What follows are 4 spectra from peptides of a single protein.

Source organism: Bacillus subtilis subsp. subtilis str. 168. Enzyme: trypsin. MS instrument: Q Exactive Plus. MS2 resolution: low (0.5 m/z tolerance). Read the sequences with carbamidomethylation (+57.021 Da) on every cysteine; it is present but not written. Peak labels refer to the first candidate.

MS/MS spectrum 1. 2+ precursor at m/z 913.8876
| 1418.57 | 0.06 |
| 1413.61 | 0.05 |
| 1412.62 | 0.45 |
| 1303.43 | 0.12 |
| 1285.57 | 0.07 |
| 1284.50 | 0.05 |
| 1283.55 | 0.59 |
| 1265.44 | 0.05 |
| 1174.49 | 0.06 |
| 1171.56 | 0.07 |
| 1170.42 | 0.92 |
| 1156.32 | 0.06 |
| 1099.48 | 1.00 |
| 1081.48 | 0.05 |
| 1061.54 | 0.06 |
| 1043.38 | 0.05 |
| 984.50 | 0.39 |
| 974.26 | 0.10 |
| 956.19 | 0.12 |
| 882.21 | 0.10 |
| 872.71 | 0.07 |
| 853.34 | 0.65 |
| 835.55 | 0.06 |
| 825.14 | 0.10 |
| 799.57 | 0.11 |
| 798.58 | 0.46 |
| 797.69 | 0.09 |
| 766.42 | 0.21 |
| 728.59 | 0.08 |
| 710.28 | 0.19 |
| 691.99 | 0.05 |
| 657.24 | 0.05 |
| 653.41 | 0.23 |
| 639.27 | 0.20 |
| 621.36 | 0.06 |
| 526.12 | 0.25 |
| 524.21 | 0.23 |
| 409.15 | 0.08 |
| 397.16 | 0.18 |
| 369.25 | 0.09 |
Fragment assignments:
409.15	y3 +M(ox)DK
524.21	y4 +D
653.41	y5 +E
766.42	y6 +L
853.34	y7 +S
984.50	y8 +M
1099.48	y9 +D
1170.42	y10 +A
1283.55	y11 +L
1412.62	y12 +E
657.24	b6
728.59	b7 +A
974.26	b9 +DM
1061.54	b10 +S
1174.49	b11 +L
1303.43	b12 +E
1418.57	b13 +D
835.55	y7-H2O
1081.48	y9-H2O
1265.44	y11-H2O
397.16	b4-H2O
526.12	b5-H2O
639.27	b6-H2O
710.28	b7-H2O
1043.38	b10-H2O
1285.57	b12-H2O
1171.56	y10 isotope
1284.50	y11 isotope
1413.61	y12 isotope
Plausible peptides: {"EEGVELADMSLEDM(ox)DK": "99%"}

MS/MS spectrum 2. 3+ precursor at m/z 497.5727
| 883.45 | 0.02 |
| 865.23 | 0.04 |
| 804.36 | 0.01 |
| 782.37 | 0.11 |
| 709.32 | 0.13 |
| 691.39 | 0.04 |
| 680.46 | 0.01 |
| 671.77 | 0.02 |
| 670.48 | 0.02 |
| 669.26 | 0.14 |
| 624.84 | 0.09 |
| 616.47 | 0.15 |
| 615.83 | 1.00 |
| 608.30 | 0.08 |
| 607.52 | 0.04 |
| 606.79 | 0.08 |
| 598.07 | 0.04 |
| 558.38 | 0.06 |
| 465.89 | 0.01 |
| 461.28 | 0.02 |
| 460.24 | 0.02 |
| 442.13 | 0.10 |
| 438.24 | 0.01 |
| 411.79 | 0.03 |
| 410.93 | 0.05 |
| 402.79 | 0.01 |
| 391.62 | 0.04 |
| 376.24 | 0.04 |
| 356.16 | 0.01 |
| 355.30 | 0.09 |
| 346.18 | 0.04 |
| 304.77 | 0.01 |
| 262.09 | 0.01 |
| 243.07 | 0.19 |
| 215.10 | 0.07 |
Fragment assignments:
376.24	y3 +NDK
608.30	y5 +MT
709.32	y6 +T
355.30	y6^2+
624.84	y11^2+
243.07	b2 +IE
669.26	b6
782.37	b7 +L
391.62	b7^2+
883.45	b8 +T
442.13	b8^2+
558.38	b10^2+ +MT
346.18	y6-H2O^2+
616.47	y11-NH3^2+
215.10	a2
Plausible peptides: {"IEPEEALTMTNDK": "99%"}

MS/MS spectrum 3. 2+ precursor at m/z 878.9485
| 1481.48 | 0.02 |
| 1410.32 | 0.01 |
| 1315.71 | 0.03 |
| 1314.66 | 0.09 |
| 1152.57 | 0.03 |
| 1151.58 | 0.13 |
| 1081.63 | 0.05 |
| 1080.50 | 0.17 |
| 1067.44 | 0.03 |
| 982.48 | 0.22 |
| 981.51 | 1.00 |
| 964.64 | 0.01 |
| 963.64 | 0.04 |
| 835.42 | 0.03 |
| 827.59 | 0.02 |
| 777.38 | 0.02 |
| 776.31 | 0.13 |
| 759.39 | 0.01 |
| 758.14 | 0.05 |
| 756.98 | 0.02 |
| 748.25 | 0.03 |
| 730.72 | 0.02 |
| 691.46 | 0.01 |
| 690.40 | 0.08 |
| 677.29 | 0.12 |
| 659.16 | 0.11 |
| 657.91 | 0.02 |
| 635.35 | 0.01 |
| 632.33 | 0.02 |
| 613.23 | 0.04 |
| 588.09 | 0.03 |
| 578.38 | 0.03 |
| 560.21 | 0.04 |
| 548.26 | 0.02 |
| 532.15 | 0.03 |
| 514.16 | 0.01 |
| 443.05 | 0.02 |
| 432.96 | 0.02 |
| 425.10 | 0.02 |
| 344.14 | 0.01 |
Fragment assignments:
690.40	y6
981.51	y9 +PGH
1080.50	y10 +V
1151.58	y11 +A
1314.66	y12 +Y
657.91	y12^2+
344.14	b3 +EDV
677.29	b6 +VYA
776.31	b7 +V
1067.44	b10 +PGH
588.09	b5-H2O
659.16	b6-H2O
578.38	a5
691.46	y6 isotope
777.38	b7 isotope
982.48	y9 isotope
1081.63	y10 isotope
1152.57	y11 isotope
1315.71	y12 isotope
Plausible peptides: {"EDVVYAVPGHPFVAEK": "99%"}

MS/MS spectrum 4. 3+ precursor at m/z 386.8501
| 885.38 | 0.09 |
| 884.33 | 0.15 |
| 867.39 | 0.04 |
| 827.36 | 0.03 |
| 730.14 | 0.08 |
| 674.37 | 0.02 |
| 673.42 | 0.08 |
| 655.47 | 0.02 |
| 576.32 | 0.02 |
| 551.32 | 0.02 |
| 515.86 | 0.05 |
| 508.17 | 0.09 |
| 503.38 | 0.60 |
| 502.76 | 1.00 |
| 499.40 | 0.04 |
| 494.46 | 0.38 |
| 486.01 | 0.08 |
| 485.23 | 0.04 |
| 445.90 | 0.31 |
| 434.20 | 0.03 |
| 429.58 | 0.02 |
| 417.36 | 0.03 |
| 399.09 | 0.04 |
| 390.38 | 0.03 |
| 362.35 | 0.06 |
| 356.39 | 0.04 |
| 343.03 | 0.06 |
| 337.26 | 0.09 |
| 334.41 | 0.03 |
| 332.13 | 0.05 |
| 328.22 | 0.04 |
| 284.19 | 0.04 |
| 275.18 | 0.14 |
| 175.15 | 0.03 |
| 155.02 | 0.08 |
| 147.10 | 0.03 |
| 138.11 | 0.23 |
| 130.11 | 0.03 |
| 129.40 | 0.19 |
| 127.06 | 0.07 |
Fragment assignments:
147.10	y1 +K
275.18	y2 +K
138.11	y2^2+
576.32	y4 +WD
673.42	y5 +P
337.26	y5^2+
417.36	y6^2+ +C
445.90	y7^2+ +G
502.76	y8^2+ +N
551.32	y9^2+ +P
155.02	b2 +GP
486.01	b5 +NGC
884.33	b8 +PWD
130.11	y1-NH3
328.22	y5-H2O^2+
127.06	a2
674.37	y5 isotope
885.38	b8 isotope
Plausible peptides: {"GPNGCPWDKK": "99%"}

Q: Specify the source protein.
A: Uncharacterized protein YabN (yabN, P37556).

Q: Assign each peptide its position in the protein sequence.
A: EDVVYAVPGHPFVAEK (83-98), GPNGCPWDKK (245-254), IEPEEALTMTNDK (436-448), EEGVELADMSLEDMDK (462-477).

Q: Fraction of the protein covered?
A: The peptides include 55 of the 489 residues of the protein (11%).